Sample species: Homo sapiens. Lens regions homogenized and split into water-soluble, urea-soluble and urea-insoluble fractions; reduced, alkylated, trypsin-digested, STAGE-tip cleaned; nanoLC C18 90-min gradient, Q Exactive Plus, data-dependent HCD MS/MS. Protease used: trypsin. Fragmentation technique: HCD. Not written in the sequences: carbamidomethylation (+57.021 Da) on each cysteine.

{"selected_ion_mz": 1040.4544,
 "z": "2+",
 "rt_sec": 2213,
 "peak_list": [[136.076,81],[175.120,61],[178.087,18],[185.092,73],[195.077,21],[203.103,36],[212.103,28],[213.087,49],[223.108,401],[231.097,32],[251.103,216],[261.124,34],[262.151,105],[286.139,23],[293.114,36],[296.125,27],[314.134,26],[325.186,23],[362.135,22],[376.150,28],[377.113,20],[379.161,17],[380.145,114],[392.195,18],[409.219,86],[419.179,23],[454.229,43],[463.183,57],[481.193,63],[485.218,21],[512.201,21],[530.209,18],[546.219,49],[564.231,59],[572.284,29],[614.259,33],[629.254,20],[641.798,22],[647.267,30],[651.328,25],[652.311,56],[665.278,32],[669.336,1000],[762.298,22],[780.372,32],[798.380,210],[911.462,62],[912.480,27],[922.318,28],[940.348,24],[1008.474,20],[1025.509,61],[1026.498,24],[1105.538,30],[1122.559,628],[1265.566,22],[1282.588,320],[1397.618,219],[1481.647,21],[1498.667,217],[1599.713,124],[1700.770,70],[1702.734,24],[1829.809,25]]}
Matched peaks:
mz,ion
175.120,y1 +R
262.151,y2 +S
409.219,y3 +F
572.284,y4 +Y
669.336,y5 +P
798.380,y6 +Q[Deamidated]
911.462,y7 +L
1025.509,y8 +N
1122.559,y9 +P
1282.588,y10 +C
641.798,y10++
1397.618,y11 +D
1498.667,y12 +T
1599.713,y13 +T
1700.770,y14 +T
1829.809,y15 +E
251.103,b2 +SY
380.145,b3 +E
481.193,b4 +T
392.195,y3-NH3
651.328,y5-H2O
652.311,y5-NH3
780.372,y6-H2O
1008.474,y8-NH3
1105.538,y9-NH3
1265.566,y10-NH3
1481.647,y12-NH3
362.135,b3-H2O
463.183,b4-H2O
564.231,b5-H2O
665.278,b6-H2O
223.108,a2
185.092,TT-H2O internal
203.103,TT internal
212.103,PN internal
213.087,ET-H2O internal
231.097,ET internal
261.124,PY internal
293.114,YE internal
325.186,PNL internal
377.113,TDC internal
419.179,TTTD internal
454.229,PNLQ[Deamidated] internal
485.218,CPNL internal
136.076,immonium Y
Best hit: SYETTTDCPNLQ[Deamidated]PYFSR (confident, 99%)
Chemical formula: C90H130N22O33S; Monoisotopic mass: 2078.8891 Da; Precursor mass error: +2.5 ppm; Intensity explained: 91%; Backbone bonds with an ion: 15 of 16; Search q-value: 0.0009; Source protein: Gamma-crystallin C (CRYGC, P07315); Residues: 16-32; Species: Homo sapiens; Measured neutral mass: 2078.894 Da; Stretches of unproven order: S1-Y2